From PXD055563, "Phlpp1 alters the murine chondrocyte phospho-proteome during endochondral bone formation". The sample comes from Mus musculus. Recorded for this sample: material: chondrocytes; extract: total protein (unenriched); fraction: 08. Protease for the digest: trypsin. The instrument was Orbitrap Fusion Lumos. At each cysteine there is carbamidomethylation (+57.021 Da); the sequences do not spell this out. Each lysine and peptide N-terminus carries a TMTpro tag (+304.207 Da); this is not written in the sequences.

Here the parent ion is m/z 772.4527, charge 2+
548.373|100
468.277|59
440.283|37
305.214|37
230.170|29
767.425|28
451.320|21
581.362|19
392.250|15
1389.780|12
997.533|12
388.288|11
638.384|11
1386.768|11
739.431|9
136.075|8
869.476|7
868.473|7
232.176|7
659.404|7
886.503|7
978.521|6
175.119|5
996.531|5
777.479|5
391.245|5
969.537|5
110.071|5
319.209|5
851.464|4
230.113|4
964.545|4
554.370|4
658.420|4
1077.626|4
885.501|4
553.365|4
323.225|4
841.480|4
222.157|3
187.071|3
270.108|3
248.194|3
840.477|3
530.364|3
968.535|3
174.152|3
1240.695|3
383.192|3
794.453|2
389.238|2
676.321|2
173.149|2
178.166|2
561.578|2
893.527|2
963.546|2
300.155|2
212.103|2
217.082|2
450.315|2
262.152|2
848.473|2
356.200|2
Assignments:
m/z 451.320: y1
m/z 548.373: y2
m/z 777.479: y4
m/z 963.546: y6
m/z 468.277: b1
m/z 581.362: b2
m/z 638.384: b3
m/z 767.425: b4
m/z 868.473: b5
m/z 996.531: b6
m/z 530.364: y2-H2O
m/z 658.420: y3-H2O
m/z 659.404: y3-NH3
m/z 978.521: b6-H2O
m/z 440.283: a1
m/z 553.365: a2
m/z 739.431: a4
m/z 840.477: a5
m/z 968.535: a6
m/z 187.071: internal-GE
m/z 212.103: internal-TQ-H2O
m/z 230.113: internal-TQ
m/z 300.155: internal-LGE
m/z 136.075: imm Y
m/z 305.214: intact tag
m/z 869.476: b5 isotope
Interpretation: YLGETQPK
Reliability: 0.99
Modifications: only the fixed ones
Chemical formula: C58[13C]14H116N12[15N]4O20
Precursor error: +0.4 ppm
Intensity explained: 67%
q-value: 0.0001
Taxon: Mus musculus